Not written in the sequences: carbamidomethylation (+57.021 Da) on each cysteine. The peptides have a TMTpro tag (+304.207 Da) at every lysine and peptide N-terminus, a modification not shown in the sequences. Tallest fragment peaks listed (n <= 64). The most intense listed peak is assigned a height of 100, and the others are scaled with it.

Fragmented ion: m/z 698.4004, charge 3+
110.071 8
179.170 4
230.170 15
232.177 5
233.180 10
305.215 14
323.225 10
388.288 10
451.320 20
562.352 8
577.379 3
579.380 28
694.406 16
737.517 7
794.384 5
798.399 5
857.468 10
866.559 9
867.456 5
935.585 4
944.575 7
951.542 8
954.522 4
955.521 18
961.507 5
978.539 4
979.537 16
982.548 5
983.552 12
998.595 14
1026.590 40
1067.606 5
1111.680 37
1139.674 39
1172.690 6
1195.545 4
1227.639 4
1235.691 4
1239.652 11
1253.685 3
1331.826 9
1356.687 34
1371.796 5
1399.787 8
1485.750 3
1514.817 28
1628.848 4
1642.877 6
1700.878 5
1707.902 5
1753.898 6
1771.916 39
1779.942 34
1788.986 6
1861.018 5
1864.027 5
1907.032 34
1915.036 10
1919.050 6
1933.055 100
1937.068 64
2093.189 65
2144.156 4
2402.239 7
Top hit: KECLPYDQK (secure)
Theoretical neutral mass: 2092.1808 Da
Mass error: -0.7 ppm
Matched intensity: 43%
Cleavages seen: 8 of 8
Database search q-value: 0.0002
Measured neutral mass: 2092.179 Da
Residues whose order the peaks leave open: none
Marked peaks:
y1 +K 451.320
y2 +Q 579.380
y3 +D 694.406
y4 +Y 857.468
y5 +P 954.522
y6 +L 1067.606
y7 +C 1227.639
y8 +E 1356.687
b1 +K 737.517
b2 +E 866.559
b3 +C 1026.590
b4 +L 1139.674
b6 +PY 1399.787
b7 +D 1514.817
b8 +Q 1642.877
y2-NH3 562.352
a3 998.595
a4 1111.680
a6 1371.796
precursor 2093.189
tag ion 305.215

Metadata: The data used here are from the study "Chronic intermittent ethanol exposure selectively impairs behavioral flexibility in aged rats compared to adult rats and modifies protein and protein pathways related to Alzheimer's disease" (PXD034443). Sampled organism(s): Rattus norvegicus. Sample conditions: material: hippocampus; time: aged (70 weeks old at start); tmt mix: ethanol gavage and water gavage rats; fraction: 6. The peptides come from proteins digested with trypsin. The instrument in this experiment was Q Exactive HF.